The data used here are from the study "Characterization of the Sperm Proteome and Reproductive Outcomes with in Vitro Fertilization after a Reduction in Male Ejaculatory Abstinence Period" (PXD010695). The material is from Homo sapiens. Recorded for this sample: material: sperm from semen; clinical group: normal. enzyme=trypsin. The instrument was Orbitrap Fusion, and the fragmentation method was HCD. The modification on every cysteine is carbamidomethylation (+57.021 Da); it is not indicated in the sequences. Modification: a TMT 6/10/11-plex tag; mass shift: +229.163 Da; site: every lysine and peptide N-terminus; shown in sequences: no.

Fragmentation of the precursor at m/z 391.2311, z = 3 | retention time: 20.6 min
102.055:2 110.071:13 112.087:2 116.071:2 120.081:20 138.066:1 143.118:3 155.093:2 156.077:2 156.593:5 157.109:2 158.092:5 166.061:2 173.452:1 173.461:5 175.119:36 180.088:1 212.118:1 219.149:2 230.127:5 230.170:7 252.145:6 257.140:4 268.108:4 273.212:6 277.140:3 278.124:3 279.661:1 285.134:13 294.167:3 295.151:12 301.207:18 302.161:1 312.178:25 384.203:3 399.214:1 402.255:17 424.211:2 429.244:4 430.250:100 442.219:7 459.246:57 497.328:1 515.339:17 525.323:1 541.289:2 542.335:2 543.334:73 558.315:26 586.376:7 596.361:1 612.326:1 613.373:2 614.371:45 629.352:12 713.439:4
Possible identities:
- AELAVFHR	0.99
Chemical formula: C51[13C]4H87N14[15N]O13; Monoisotopic mass: 1170.6712 Da; Share of listed intensity explained: 91%; Bonds covered: 7 of 7; Source protein: Alpha-mannosidase 2C1 (MAN2C1, Q9NTJ4); Residues: 176-183; Neutral mass: 1170.671 Da
Ions assigned: 102.055: Imm-E; 110.071: Imm-H; 112.087: Imm-R-NH3; 120.081: Imm-F; 156.593: y2^2+; 157.109: y1-H2O; 158.092: y1-NH3; 175.119: y1; 230.127: y3^2+; 230.170: tag ion; 257.140: int FH-CO; 273.212: a1; 279.661: y4^2+; 285.134: int FH; 294.167: y2-H2O; 295.151: y2-NH3; 301.207: b1; 312.178: y2; 384.203: int VFH; 402.255: a2; 430.250: b2; 442.219: y3-NH3; 459.246: y3; 515.339: a3; 525.323: b3-H2O; 541.289: y4-NH3; 543.334: b3; 558.315: y4; 586.376: a4; 596.361: b4-H2O; 612.326: y5-NH3; 614.371: b4; 629.352: y5; 713.439: b5